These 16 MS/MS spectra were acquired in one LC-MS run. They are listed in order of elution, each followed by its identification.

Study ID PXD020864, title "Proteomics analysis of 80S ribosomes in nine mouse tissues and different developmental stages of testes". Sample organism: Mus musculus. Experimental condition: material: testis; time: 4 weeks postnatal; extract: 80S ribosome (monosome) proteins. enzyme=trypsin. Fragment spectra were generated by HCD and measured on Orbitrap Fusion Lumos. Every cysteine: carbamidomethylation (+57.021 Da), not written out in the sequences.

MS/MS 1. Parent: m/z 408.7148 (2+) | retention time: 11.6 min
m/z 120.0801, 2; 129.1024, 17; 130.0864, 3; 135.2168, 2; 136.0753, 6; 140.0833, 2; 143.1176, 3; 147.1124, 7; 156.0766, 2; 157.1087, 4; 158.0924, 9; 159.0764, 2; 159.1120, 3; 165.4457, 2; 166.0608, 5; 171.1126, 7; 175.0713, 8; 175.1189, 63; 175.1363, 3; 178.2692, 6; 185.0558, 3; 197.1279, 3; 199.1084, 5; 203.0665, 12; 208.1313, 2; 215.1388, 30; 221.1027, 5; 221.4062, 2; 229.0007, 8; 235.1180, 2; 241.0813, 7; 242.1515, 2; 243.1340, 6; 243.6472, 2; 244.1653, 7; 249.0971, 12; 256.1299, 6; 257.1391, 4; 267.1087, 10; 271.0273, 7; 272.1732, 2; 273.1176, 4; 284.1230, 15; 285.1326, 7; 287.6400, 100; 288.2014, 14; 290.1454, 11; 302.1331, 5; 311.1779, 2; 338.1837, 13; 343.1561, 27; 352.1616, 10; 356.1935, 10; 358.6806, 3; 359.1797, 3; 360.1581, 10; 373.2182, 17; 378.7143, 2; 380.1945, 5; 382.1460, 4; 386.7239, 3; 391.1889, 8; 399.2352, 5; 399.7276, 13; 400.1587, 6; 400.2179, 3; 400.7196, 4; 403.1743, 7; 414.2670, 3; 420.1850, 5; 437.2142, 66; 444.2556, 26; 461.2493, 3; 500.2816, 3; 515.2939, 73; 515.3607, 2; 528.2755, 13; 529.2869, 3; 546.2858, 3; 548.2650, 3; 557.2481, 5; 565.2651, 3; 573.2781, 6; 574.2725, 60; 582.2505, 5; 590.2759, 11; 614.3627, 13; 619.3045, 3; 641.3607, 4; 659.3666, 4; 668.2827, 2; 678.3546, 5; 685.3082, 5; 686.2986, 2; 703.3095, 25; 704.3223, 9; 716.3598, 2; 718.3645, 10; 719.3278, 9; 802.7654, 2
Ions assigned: [(175.12, "y1 +R"), (373.22, "y3 +PT"), (444.26, "y4 +A"), (515.29, "y5 +A"), (614.36, "y6 +V"), (203.07, "b2 +DS"), (302.13, "b3 +V"), (157.11, "y1-H2O"), (158.09, "y1-NH3"), (356.19, "y3-NH3"), (185.06, "b2-H2O"), (284.12, "b3-H2O"), (175.07, "a2"), (242.15, "internal VAA")]
Ranked matches:
1) DSVAAPTR: 95%

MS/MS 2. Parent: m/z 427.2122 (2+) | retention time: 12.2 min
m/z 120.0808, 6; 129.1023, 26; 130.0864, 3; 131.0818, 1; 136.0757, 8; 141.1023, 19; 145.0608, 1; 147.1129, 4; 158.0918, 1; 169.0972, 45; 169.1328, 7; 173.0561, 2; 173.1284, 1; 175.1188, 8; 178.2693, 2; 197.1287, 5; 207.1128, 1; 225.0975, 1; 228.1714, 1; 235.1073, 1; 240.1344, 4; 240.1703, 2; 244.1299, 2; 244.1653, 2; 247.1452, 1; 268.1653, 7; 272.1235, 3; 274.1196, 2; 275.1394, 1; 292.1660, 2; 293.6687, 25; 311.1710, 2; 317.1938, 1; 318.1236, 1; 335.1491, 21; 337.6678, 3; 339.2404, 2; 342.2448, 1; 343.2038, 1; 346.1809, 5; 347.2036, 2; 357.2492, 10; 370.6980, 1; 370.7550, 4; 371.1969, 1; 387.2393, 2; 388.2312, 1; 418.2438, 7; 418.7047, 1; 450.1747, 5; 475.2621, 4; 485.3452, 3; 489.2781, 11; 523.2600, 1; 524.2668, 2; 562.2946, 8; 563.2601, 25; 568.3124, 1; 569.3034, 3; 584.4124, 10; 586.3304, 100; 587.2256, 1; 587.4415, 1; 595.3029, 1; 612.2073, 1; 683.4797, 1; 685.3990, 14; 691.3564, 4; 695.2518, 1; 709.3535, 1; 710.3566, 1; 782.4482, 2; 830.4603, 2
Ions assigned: [(175.12, "y1 +R"), (317.19, "y3 +AA"), (388.23, "y4 +A"), (475.26, "y5 +S"), (562.29, "y6 +S"), (145.06, "b2 +GS"), (158.09, "y1-NH3"), (691.36, "y7-H2O"), (346.18, "y7-H2O++"), (274.12, "b3-H2O"), (120.08, "immonium F")]
Ranked matches:
1) GSFSSAAAR: 90%

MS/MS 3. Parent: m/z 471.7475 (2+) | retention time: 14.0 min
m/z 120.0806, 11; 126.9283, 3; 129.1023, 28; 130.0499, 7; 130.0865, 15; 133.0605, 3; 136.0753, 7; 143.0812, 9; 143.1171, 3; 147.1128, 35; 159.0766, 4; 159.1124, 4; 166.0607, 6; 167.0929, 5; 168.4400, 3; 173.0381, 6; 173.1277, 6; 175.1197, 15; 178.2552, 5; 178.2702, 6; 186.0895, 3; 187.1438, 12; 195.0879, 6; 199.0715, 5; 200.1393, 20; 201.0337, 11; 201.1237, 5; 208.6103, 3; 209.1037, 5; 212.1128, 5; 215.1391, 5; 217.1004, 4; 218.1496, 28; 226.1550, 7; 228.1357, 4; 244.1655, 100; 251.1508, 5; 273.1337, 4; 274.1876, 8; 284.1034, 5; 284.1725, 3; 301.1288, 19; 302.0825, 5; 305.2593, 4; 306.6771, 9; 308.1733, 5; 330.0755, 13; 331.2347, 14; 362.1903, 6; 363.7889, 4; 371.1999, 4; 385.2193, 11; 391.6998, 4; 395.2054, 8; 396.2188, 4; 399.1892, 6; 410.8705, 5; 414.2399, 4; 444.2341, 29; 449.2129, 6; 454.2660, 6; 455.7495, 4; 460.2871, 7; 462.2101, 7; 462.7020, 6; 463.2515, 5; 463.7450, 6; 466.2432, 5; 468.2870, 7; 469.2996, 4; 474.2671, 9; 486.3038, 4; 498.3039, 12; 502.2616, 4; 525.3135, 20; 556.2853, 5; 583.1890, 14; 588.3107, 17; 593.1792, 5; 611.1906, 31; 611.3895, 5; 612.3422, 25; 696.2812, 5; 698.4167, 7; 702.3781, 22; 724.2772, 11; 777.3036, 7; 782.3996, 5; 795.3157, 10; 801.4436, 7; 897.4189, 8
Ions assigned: [(147.11, "y1 +K"), (284.17, "y2 +H"), (385.22, "y3 +T"), (498.30, "y4 +L"), (611.39, "y5 +L"), (698.42, "y6 +S"), (129.10, "y1-H2O"), (130.09, "y1-NH3")]
Ranked matches:
1) EDSLLTHK: 90%

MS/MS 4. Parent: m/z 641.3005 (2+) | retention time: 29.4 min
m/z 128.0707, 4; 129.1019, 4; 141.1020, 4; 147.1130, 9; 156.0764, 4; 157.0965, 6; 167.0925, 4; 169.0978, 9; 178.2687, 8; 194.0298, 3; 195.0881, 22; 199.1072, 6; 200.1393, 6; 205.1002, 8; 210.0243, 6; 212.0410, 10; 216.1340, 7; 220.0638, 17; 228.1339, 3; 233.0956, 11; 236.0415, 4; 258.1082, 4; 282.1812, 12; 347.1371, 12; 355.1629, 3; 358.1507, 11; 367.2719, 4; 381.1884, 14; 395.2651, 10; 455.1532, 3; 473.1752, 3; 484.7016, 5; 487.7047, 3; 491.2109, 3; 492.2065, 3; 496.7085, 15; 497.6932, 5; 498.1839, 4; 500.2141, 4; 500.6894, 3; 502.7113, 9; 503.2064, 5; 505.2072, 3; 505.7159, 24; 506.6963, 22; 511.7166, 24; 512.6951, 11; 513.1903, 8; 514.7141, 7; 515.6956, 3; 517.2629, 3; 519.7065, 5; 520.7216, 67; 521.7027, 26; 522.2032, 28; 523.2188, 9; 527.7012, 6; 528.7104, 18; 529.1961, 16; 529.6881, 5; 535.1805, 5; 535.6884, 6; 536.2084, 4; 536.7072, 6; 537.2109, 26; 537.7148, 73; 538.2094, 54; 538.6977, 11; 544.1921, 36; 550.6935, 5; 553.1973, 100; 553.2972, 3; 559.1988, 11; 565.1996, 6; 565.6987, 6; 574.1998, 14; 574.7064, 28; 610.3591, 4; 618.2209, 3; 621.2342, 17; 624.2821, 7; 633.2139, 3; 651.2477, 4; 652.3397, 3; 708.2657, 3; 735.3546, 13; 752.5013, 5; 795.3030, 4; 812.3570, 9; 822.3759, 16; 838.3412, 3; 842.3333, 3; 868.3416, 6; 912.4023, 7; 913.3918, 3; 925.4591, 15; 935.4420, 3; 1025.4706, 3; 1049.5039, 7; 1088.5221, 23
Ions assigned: [(156.08, "y1 +H"), (381.19, "y3 +PQ"), (735.35, "y6 +PEQ"), (822.38, "y7 +S"), (1049.50, "y9 +NI"), (233.10, "b2 +TM"), (347.14, "b3 +N"), (205.10, "a2")]
Ranked matches:
1) TMNISPEQPQH: 90%

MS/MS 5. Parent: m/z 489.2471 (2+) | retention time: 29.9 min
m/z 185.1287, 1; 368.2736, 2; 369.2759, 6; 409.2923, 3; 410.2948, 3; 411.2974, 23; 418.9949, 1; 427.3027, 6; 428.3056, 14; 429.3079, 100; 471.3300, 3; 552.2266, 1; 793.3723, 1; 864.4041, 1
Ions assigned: [(552.23, "y4"), (793.37, "y6 +LQ"), (864.40, "y7 +A"), (185.13, "b2 +IA")]
Ranked matches:
1) IALQMNCK: 90%

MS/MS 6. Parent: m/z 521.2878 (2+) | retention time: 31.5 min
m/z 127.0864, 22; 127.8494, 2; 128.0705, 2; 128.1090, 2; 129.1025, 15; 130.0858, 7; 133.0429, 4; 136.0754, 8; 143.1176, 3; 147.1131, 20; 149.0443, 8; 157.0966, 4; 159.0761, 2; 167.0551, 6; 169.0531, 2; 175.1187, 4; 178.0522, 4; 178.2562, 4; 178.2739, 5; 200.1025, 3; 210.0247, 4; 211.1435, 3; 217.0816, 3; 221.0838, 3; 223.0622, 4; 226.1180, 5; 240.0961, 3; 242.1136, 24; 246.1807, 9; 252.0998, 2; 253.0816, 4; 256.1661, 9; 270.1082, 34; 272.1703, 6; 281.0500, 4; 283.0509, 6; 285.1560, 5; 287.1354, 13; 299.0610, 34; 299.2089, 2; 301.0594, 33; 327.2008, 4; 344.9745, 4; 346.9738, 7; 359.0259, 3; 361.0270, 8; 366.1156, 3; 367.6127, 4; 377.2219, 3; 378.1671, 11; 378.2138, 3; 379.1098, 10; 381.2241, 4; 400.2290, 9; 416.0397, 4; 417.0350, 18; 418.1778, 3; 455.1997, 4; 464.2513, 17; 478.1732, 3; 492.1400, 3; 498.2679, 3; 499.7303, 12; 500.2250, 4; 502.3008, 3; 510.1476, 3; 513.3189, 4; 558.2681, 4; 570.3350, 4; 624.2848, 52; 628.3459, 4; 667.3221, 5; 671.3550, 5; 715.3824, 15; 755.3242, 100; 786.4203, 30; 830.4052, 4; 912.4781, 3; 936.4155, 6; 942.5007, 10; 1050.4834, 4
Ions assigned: [(175.12, "y1 +R"), (272.17, "y2 +P"), (513.32, "y4 +QL"), (628.35, "y5 +D"), (715.38, "y6 +S"), (786.42, "y7 +A"), (942.50, "y9 +GV"), (157.10, "b2 +VG"), (256.17, "b3 +V"), (327.20, "b4 +A"), (129.10, "a2"), (299.21, "a4")]
Ranked matches:
1) VGVASDQLPR: 90%
Probably co-isolated: LTRDETNYGIPQR, 3+, precursor 521.60. Ions: y3 400.23, y5 570.34, b7 830.41, b9 1050.48

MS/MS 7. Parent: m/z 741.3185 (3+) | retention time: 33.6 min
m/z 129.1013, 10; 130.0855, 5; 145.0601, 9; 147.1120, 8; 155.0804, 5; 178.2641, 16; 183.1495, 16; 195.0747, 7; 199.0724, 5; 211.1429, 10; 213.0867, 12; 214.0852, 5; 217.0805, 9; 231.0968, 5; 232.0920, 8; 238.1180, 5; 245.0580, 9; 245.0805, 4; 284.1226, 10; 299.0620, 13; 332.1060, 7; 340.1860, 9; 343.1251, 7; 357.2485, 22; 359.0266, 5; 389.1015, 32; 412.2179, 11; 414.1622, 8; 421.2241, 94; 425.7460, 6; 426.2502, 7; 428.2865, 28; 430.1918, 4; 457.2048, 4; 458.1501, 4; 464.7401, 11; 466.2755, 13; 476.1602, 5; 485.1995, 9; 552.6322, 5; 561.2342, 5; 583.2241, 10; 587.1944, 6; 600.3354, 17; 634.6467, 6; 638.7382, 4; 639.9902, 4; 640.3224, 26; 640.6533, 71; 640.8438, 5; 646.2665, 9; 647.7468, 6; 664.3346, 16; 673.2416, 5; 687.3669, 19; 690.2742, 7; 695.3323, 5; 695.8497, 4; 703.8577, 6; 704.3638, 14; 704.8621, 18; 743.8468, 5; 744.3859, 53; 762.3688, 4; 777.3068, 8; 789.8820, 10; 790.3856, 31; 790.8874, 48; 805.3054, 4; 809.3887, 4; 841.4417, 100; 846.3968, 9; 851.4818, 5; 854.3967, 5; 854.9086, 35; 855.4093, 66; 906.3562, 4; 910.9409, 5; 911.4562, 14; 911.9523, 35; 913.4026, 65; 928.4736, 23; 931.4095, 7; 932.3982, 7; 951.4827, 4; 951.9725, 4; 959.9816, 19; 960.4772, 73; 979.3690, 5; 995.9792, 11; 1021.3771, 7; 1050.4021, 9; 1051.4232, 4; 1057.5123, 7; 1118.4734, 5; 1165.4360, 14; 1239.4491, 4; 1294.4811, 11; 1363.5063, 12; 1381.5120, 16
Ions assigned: [(147.11, "y1 +K"), (357.25, "y3 +PL"), (428.29, "y4 +A"), (600.34, "y6 +GD"), (687.37, "y7 +S"), (744.39, "y8 +G"), (841.44, "y9 +P"), (421.22, "y9++"), (928.47, "y10 +S"), (464.74, "y10++"), (1057.51, "y11 +E"), (743.85, "y15++"), (809.39, "y16++ +M"), (931.41, "y18++ +DE"), (145.06, "b2 +SG"), (232.09, "b3 +S"), (476.16, "b5 +ED"), (979.37, "b9"), (1050.40, "b10 +A"), (1165.44, "b11 +D"), (583.22, "b11++"), (1294.48, "b12 +E"), (647.75, "b12++"), (1381.51, "b13 +S"), (129.10, "y1-H2O"), (130.09, "y1-NH3"), (412.22, "y9-H2O++"), (911.46, "y10-NH3"), (214.09, "b3-H2O"), (343.13, "b4-H2O"), (458.15, "b5-H2O"), (587.19, "b6-H2O"), (638.74, "b12-H2O++"), (1363.51, "b13-H2O"), (284.12, "internal DAP"), (332.11, "internal SED"), (414.16, "internal PGSGD"), (430.19, "internal KDAD"), (485.20, "internal PGSGDA")]
Ranked matches:
1) SGSEDEMKDADESPGSGDAPLK: 99%

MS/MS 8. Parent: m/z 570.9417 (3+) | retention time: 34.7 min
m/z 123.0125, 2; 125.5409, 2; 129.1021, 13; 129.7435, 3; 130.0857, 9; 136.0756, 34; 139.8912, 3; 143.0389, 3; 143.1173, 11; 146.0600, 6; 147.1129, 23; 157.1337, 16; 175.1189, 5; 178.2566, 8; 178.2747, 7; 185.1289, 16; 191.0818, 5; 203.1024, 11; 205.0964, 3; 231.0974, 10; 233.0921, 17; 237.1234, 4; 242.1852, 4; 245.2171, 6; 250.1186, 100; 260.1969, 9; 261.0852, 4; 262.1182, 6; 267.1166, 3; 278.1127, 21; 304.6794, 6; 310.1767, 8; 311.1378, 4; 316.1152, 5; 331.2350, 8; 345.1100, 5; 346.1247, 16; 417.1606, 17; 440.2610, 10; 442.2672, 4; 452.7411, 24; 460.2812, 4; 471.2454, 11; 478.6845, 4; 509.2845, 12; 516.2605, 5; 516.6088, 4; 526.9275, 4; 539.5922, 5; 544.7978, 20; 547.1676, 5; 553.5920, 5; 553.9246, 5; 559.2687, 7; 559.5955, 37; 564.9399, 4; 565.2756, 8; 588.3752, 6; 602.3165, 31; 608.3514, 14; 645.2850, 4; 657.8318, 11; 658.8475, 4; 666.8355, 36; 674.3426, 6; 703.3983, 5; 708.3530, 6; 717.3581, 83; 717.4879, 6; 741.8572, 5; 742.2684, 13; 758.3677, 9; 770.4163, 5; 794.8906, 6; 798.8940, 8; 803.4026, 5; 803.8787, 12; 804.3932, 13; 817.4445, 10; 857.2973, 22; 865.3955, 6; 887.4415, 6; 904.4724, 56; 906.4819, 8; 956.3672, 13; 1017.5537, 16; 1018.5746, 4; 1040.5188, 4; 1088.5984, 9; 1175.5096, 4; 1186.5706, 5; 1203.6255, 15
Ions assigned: [(147.11, "y1 +K"), (260.20, "y2 +I"), (331.24, "y3 +A"), (460.28, "y4 +E"), (588.38, "y5 +K"), (703.40, "y6 +D"), (817.44, "y7 +N"), (904.47, "y8 +S"), (452.74, "y8++"), (1017.55, "y9 +I"), (509.28, "y9++"), (1088.60, "y10 +A"), (544.80, "y10++"), (1203.63, "y11 +D"), (602.32, "y11++"), (666.84, "y12++ +E"), (717.36, "y13++ +T"), (798.89, "y14++ +Y"), (278.11, "b2 +NY"), (129.10, "y1-H2O"), (130.09, "y1-NH3"), (242.19, "y2-H2O"), (442.27, "y4-H2O"), (887.44, "y8-NH3"), (657.83, "y12-H2O++"), (708.35, "y13-H2O++"), (261.09, "b2-NH3"), (250.12, "a2"), (564.94, "prec-H2O+++"), (565.28, "prec-NH3+++"), (157.13, "internal AI-CO"), (185.13, "internal AI"), (203.10, "internal TE-CO"), (231.10, "internal TE"), (316.12, "internal EDA"), (346.12, "internal TED"), (417.16, "internal TEDA"), (136.08, "immonium Y")]
Ranked matches:
1) NYTEDAISNDKEAIK: 99%

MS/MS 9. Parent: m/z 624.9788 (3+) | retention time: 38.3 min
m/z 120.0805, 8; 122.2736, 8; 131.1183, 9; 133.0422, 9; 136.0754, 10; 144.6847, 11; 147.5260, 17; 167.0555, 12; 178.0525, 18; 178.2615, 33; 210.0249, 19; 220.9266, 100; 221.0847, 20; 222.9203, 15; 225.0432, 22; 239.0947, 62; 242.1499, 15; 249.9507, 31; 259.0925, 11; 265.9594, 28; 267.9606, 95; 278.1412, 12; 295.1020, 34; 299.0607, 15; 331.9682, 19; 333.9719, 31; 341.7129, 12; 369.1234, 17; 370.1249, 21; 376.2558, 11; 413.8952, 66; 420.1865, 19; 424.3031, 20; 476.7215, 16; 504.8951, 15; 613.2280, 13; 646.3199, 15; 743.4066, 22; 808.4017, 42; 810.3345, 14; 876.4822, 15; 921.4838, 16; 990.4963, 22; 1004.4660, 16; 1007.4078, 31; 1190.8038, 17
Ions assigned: [(808.40, "y7"), (921.48, "y8 +I"), (242.15, "b3 +LGA"), (420.19, "b7++"), (476.72, "b8++ +I"), (133.04, "immonium C(cam)"), (136.08, "immonium Y")]
Ranked matches:
1) LGAHYHCIICSATITR: 90%

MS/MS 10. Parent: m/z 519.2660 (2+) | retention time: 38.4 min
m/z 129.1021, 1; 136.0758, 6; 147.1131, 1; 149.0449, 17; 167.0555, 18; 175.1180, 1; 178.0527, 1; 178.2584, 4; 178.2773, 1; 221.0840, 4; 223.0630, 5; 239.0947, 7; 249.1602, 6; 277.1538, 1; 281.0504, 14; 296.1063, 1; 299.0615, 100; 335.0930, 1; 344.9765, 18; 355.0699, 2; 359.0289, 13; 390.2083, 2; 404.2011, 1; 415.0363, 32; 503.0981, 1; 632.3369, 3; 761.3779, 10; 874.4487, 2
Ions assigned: [(175.12, "y1 +R"), (390.21, "y3 +SQ"), (632.34, "y5 +EL"), (761.38, "y6 +E"), (874.45, "y7 +L"), (277.15, "b2 +YL"), (249.16, "a2"), (136.08, "immonium Y")]
Ranked matches:
1) YLEELSQR: 90%

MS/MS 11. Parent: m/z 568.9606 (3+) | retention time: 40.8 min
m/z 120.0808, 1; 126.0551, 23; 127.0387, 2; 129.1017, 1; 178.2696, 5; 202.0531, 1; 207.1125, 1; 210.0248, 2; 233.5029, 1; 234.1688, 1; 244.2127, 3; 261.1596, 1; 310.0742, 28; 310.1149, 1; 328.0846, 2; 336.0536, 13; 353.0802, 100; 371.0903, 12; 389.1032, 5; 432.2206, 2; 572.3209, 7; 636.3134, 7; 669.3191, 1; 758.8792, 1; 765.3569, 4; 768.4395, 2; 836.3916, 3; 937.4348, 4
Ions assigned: [(432.22, "y3 +QER"), (636.31, "y5 +GF"), (765.36, "y6 +E"), (836.39, "y7 +A"), (937.43, "y8 +T"), (572.32, "b6"), (768.44, "b8 +PV"), (120.08, "immonium F")]
Ranked matches:
1) KVAAMAPVTAEGFQER: 90%

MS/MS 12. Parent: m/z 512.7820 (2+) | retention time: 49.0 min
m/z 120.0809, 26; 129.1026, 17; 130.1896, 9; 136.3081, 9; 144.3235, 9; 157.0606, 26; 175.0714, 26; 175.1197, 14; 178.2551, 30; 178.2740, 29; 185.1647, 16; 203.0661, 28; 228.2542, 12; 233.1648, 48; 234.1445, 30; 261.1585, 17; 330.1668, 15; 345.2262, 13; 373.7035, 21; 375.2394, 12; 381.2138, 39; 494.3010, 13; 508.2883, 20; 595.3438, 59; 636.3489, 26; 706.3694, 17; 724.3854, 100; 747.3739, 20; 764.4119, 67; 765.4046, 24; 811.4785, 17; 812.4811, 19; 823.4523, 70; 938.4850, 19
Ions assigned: [(175.12, "y1 +R"), (345.23, "y3 +GL"), (508.29, "y4 +Y"), (636.35, "y5 +Q"), (764.41, "y6 +Q"), (261.16, "b2 +FL"), (747.37, "y6-NH3"), (233.16, "a2"), (120.08, "immonium F")]
Ranked matches:
1) FLQQYGLR: 99%
Probably co-isolated: SDVETIFSK, 2+, precursor 513.26. Ions: b2 203.07, y2 234.14, y3 381.21, y4 494.30, y5 595.34, y6 724.39, y8 938.49

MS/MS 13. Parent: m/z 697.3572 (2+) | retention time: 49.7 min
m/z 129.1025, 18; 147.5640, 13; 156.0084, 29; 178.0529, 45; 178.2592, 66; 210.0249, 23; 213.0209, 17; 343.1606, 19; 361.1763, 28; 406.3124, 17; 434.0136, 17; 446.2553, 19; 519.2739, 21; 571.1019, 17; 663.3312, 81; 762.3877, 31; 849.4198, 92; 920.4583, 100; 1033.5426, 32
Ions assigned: [(519.27, "y4"), (663.33, "y6 +GS"), (762.39, "y7 +V"), (849.42, "y8 +S"), (920.46, "y9 +A"), (1033.54, "y10 +L"), (361.18, "b4"), (343.16, "b4-H2O")]
Ranked matches:
1) TSTALASVGSAICR: 90%

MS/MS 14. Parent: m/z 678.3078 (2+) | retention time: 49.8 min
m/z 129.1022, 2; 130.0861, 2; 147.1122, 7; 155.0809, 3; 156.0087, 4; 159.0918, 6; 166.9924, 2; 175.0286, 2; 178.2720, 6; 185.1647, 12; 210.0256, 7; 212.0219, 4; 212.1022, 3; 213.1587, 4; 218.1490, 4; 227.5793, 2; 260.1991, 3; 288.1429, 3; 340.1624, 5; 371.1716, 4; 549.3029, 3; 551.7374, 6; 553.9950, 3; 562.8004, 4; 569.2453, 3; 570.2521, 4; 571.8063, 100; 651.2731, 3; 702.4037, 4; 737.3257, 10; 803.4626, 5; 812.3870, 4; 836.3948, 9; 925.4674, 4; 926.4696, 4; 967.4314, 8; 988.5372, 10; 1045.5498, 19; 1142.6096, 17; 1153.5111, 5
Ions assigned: [(737.33, "y6"), (836.39, "y7 +V"), (967.43, "y8 +M"), (1153.51, "y9 +W"), (371.17, "b3-H2O"), (159.09, "immonium W")]
Ranked matches:
1) TTWMVSSCEVR: 90%

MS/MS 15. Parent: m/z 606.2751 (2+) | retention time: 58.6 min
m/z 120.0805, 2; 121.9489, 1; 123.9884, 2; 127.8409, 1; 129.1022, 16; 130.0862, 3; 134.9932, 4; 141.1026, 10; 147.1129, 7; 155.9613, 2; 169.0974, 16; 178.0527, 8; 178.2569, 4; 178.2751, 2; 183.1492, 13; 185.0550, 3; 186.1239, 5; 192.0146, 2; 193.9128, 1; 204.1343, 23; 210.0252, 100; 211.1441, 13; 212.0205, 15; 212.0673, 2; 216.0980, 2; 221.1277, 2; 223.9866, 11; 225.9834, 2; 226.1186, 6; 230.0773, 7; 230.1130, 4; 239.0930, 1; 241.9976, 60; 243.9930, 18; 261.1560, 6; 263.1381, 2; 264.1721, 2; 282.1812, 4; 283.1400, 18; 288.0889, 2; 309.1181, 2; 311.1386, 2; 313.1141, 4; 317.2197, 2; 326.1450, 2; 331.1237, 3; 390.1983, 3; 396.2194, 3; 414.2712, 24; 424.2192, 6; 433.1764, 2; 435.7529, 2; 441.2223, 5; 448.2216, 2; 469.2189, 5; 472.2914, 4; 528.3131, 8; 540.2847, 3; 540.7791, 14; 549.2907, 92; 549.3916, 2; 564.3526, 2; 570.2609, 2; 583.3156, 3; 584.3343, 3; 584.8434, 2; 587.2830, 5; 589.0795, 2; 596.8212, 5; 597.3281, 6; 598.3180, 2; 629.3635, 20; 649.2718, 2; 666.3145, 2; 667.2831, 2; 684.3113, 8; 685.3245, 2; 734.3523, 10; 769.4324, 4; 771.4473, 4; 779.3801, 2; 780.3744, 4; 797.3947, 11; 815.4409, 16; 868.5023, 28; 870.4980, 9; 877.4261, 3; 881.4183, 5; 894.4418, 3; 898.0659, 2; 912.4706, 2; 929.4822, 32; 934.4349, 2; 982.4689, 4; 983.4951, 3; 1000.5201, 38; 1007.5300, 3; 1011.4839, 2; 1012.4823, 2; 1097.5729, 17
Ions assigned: [(147.11, "y1 +K"), (261.16, "y2 +N"), (424.22, "y3 +Y"), (587.28, "y4 +Y"), (734.35, "y5 +F"), (881.42, "y6 +F"), (982.47, "y7 +T"), (230.08, "b2 +DN"), (331.12, "b3 +T"), (129.10, "y1-H2O"), (130.09, "y1-NH3"), (570.26, "y4-NH3"), (212.07, "b2-H2O"), (313.11, "b3-H2O"), (120.08, "immonium F")]
Ranked matches:
1) DNTFFYYNK: 90%
Probably co-isolated: IPANWTNPLGK, 2+, precursor 605.83. Ions: y2 204.13, b2 211.14, b3 282.18, y3 317.22, y4 414.27, y5 528.31, y6 629.36, b7 797.39, y7 815.44, b8 894.44, y8 929.48, y9 1000.52, b9 1007.53, y10 1097.57

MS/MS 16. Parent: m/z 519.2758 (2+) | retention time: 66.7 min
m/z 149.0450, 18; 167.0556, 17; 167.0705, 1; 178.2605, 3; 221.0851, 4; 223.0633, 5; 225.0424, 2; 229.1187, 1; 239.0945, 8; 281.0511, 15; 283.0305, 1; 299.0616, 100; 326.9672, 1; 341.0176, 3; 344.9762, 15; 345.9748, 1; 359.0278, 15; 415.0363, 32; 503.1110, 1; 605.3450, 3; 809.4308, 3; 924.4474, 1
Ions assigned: [(605.35, "y5"), (809.43, "y7 +GF"), (924.45, "y8 +D"), (229.12, "b2 +LD")]
Ranked matches:
1) LDGFSVLMR: 90%